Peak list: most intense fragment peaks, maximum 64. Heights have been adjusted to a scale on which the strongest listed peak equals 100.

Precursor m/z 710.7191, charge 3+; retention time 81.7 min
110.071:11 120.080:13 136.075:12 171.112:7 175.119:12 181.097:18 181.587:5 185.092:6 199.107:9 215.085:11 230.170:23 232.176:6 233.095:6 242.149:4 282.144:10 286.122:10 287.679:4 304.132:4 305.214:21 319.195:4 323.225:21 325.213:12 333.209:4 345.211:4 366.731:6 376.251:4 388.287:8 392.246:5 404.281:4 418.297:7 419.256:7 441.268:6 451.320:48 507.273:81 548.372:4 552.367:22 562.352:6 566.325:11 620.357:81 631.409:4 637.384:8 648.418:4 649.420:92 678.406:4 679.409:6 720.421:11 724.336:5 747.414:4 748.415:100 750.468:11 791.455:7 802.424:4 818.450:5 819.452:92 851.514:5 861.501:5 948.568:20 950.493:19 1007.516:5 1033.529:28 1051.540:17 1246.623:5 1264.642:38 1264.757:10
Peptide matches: {"(tmtpro)-SDLQAMTMPTTPTK(tmtpro)": "confident"}
Formula: C79[13C]14H158N18[15N]4O29S2
Calculated monoisotopic mass: 2129.1358 Da
Precursor error: -0.1 ppm
Intensity explained: 72%
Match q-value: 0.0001
Taxon: Mus musculus
Peaks accounted for: 171.112 [int. PT-28] | 181.097 [int. PT-18] | 199.107 [int. PT] | 215.085 [int. MT-18] | 233.095 [int. MT] | 242.149 [int. LQ] | 286.122 [int. AMT-18] | 304.132 [int. AMT] | 305.214 [whole tag] | 325.213 [y3^2] | 366.731 [y4-18^2] | 392.246 [b1] | 451.320 [y1] | 507.273 [b2] | 552.367 [y2] | 620.357 [b3] | 631.409 [y3-18] | 649.420 [y3] | 720.421 [a4] | 748.415 [b4] | 750.468 [y4] | 791.455 [a5] | 802.424 [b5-17] | 819.452 [b5] | 851.514 [y5] | 948.568 [y6] | 950.493 [b6] | 1033.529 [b7-18] | 1051.540 [b7]

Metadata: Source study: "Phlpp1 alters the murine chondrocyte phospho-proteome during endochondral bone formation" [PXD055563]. The biological source of the sample is Mus musculus. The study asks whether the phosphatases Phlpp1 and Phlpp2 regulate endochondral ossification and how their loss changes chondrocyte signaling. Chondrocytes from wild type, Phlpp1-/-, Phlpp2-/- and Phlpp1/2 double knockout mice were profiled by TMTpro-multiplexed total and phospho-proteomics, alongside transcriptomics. Recorded for this sample: material: chondrocytes; extract: total protein (unenriched); fraction: 08. Peptides were generated by digestion with trypsin. Spectra were acquired on Orbitrap Fusion Lumos.